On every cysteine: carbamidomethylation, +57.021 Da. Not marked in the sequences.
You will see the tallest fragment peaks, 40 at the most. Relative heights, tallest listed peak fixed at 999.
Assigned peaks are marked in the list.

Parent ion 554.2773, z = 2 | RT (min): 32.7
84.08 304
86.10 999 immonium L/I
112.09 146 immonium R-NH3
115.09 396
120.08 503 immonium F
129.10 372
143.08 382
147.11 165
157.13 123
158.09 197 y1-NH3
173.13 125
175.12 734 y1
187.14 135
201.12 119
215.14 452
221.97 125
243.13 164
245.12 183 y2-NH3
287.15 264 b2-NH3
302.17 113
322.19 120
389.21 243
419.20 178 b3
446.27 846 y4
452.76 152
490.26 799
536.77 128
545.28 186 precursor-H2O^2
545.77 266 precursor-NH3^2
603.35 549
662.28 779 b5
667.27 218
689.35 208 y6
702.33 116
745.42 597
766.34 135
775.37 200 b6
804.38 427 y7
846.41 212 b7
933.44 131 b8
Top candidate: FRDQDLASR (confidence 0.90)
Chemical formula: C46H74N16O16
Error: -6.2 ppm
Intensity explained: 52%
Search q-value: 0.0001
Protein: Putative RNA-binding protein Luc7-like 2 (Luc7l2, Q7TNC4)
Location: 340-348
Species: Mus musculus
Neutral mass: 1106.540 Da
Residues whose order the peaks leave open: F1-R2, Q4-D5

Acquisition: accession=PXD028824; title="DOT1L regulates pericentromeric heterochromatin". Sample species: Mus musculus. The sample: material: embryonic stem cells. Digestion enzyme: trypsin. The mass spectrometer used for acquisition was Q Exactive Plus.